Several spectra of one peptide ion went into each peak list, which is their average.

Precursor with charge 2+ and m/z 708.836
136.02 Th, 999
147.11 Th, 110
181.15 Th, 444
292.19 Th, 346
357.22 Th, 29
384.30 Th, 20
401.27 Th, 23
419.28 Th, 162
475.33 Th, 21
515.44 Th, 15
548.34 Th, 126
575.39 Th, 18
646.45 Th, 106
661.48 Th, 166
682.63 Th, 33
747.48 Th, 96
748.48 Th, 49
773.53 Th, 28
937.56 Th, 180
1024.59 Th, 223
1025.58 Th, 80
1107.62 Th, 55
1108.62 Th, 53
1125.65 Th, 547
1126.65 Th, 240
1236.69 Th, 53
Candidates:
#1 YQTSFELENASK | 0.99
Formula: C62H93N15O23
Share of listed intensity explained: 55%
Stretches of unproven order: Y1-Q2, F5-E6, N9-S11
Explained peaks:
ion	m/z
y10	1125.65
b2	292.19
y10 iso1	1126.65
y9	1024.59
y8	937.56
y6	661.48
y4	419.28
y5	548.34
y1	147.11
y9 iso1	1025.58
y10-H2O	1107.62
y11-NH3	1236.69
y7-NH3	773.53
y4-H2O	401.27

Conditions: In terms of species, the sample is from Zea mays. Ions fragmented via HCD. Fragment tolerance: 0.5 m/z.